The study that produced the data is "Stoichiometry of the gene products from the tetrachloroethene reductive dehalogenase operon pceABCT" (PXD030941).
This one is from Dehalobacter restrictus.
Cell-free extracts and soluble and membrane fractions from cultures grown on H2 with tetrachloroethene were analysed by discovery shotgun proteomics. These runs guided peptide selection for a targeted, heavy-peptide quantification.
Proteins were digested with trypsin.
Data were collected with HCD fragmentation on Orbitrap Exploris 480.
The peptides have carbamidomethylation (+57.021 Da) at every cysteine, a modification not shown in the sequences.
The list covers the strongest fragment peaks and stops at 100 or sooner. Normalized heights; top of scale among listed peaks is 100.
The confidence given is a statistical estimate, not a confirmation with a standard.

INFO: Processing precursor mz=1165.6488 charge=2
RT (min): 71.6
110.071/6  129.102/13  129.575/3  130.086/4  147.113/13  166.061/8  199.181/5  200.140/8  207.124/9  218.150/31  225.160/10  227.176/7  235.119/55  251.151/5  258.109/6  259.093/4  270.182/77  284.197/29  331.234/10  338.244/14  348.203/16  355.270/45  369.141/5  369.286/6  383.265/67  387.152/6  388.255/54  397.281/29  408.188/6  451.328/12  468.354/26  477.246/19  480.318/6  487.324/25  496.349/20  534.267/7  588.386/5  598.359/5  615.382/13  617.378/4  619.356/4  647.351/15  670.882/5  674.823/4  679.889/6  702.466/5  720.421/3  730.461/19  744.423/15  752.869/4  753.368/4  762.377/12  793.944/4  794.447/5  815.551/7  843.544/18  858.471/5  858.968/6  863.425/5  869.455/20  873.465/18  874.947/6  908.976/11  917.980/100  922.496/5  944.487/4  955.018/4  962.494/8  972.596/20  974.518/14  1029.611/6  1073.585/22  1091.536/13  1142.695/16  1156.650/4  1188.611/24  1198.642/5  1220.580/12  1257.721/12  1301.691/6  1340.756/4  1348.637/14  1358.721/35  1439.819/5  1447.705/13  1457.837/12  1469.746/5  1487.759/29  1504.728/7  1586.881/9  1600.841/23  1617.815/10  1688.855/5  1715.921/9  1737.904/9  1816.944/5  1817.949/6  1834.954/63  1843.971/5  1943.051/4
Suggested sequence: VGLLLPHLEGIDTVEEQVGIAK
Probability: 99%
PTMs: none; Molecular formula: C105H176N26O33; Theoretical neutral mass: 2329.2893 Da; Mass error: -2.7 ppm; Matched intensity: 86%; Bonds covered: 19 of 21; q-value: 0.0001; Observed mass: 2329.283 Da; Order not fixed by the main ion series: V1-L3
Explained peaks:
917.980  y17^2
270.182  b3
383.265  b4
1834.954  y17
235.119  PH internal
388.255  y4
355.270  a4
1358.721  y13
218.150  y2
1487.759  y14
397.281  GLLL internal
284.197  GLL internal
468.354  a5
487.324  y5
1188.611  y11
1600.841  y15
1073.585  y10
869.455  y16^2
972.596  b9
496.349  b5
477.246  PHLE internal
730.461  b7
843.544  b8
873.465  y8
1142.695  b11
348.203  LPH internal
647.351  PHLEGI internal
744.423  y7
974.518  y18^2
147.113  y1
129.102  a2
615.382  y6
1457.837  b14
1257.721  b12
908.976  y17-H2O^2
331.234  y3
1737.904  y16
207.124  PH-CO internal
1586.881  b15
1715.921  b16
200.140  y2-H2O
534.267  PHLEG internal
227.176  LL internal
815.551  a8
1029.611  b10
858.968  b16^2 13C
387.152  EEQ internal
1817.949  y17-H2O 13C
679.889  b13^2
258.109  EQ internal
110.071  immonium H
1301.691  y12
1843.971  b17
670.882  b13-H2O^2
199.181  LL-CO internal
251.151  HL internal
369.141  EEQ-H2O internal
794.447  b15^2 13C
922.496  b17^2
1439.819  b14-H2O
1469.746  y14-H2O
598.359  y6-NH3
702.466  a7
1816.944  y17-H2O
858.471  b16^2
1943.051  b18
1340.756  b13-H2O
793.944  b15^2
130.086  y1-NH3
1156.650  precursor-H2O^2
259.093  EE internal
720.421  b14-H2O^2